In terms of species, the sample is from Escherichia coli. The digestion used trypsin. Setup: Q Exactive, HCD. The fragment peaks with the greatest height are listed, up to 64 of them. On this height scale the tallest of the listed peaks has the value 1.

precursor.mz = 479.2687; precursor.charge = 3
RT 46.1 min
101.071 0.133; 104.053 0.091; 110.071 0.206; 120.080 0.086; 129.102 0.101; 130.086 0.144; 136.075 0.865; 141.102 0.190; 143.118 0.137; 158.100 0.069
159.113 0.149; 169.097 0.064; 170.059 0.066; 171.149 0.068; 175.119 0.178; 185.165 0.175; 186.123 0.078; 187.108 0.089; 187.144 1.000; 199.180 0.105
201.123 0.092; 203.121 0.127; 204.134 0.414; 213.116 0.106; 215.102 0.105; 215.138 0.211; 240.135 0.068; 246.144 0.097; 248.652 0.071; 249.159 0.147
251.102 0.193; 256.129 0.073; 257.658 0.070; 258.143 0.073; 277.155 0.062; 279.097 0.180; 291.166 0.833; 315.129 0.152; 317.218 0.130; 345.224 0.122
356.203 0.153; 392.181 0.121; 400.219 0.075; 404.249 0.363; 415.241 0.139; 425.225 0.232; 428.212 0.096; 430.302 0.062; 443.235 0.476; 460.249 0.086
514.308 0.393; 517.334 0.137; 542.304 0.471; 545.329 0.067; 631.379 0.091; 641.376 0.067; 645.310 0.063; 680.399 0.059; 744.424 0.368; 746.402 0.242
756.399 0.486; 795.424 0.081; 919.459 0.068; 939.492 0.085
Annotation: nothing assigned
Candidate peptides: unassigned
Neutral mass: 1434.784 Da